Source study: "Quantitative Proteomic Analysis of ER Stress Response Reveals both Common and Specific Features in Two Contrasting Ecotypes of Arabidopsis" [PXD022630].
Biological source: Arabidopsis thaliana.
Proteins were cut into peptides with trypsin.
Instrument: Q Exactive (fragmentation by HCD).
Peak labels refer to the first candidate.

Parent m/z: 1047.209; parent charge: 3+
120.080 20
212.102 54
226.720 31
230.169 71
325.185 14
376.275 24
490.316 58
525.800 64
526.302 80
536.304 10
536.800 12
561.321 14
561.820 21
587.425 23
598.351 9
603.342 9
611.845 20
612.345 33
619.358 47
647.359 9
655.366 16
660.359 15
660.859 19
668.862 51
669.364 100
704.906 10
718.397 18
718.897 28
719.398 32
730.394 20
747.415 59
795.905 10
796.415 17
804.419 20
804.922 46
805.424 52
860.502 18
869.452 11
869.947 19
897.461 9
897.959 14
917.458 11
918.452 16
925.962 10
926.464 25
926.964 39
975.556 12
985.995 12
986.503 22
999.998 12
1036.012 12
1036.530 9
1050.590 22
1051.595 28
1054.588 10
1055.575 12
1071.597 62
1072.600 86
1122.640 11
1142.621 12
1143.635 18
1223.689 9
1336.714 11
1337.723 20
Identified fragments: 376.275 y1 +K(+229.16), 490.316 y2 +N, 619.358 y3 +E, 747.415 y4 +Q, 860.502 y5 +I, 1071.597 y7 +PN, 536.304 y7++, 1142.621 y8 +A, 587.425 b1 +(+229.16)-K(+229.16), 1050.590 b5, 525.800 b5++, 561.321 b6++ +A, 611.845 b7++ +T, 1336.714 b8 +N, 668.862 b8++, 718.397 b9++ +V, 804.419 b11++ +GD, 897.461 b13++ +EG, 925.962 b14++ +G, 730.394 y4-NH3, 660.359 b8-NH3++, 795.905 b11-NH3++, 917.458 b14-NH3++, 325.185 int(PNI), 120.080 Imm-F, 230.169 whole tag, 526.302 b5++ isotope, 536.800 y7++ isotope, 660.859 b8-NH3++ isotope, 718.897 b9++ isotope, 719.398 b9++ 2nd isotope, 796.415 b11-NH3++ isotope, 897.959 b13++ isotope, 1051.595 b5 isotope
Best candidate: (+229.16)-K(+229.16)YGQDATNVGDEGGFAPNIQENK(+229.16)
Conf.: confident
Elemental formula: C128[13C]12H218N33[15N]3O45; Theoretical neutral mass: 3138.6190 Da; Intensity explained: 56%; Bond coverage: 16 of 22; Neutral mass: 3138.605 Da; Residues whose order the peaks leave open: Y2-D5, G10-D11, E12-G13, P17-N18